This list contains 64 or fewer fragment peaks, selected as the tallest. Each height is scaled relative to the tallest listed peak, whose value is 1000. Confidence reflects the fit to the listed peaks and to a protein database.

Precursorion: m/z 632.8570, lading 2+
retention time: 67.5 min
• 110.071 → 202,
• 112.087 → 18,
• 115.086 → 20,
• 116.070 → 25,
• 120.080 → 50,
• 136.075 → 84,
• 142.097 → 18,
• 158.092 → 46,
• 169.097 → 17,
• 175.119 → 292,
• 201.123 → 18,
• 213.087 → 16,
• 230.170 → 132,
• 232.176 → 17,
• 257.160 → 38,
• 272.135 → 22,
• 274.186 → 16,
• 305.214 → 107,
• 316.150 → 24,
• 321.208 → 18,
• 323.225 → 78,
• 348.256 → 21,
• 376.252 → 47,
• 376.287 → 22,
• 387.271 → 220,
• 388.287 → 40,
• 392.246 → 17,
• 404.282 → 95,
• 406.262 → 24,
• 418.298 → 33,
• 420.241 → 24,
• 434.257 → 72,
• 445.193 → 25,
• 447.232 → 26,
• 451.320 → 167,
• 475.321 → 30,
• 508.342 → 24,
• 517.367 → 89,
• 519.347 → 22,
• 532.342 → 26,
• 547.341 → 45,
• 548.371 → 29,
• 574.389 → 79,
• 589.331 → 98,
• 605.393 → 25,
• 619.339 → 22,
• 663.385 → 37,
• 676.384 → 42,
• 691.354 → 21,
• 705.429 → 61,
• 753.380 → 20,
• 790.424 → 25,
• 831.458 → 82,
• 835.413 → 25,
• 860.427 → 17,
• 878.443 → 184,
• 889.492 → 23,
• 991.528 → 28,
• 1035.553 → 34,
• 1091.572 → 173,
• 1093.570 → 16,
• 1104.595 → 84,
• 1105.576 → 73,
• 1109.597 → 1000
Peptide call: [TMTpro]-ELESDLVR
How sure: firm, 99%
Other possibilities: -
Modifications: a TMTpro tag on the N-terminus | Elemental formula: C48[13C]7H94N12[15N]2O19 | Calculated monoisotopic mass: 1263.6995 Da | Bond coverage: 6 of 7 | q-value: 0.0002 | Taxon: Mus musculus
Marked peaks: {"112.087": "imm. R-NH3", "158.092": "y_1-NH3", "175.119": "y_1", "257.160": "y_2-NH3", "274.186": "y_2", "305.214": "cleaved tag", "316.150": "int. SDL", "387.271": "y_3", "406.262": "a_1", "434.257": "b_1", "445.193": "int. LESD", "519.347": "a_2", "547.341": "b_2", "589.331": "y_5", "676.384": "b_3", "831.458": "y_7", "860.427": "b_5-H2O", "878.443": "b_5", "991.528": "b_6"}

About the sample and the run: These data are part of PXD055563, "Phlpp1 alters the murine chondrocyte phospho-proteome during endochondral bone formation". Source species: Mus musculus. Sample details: material: chondrocytes; extract: total protein (unenriched); fraction: 12. Digestion protease: trypsin. Acquired on Orbitrap Fusion Lumos.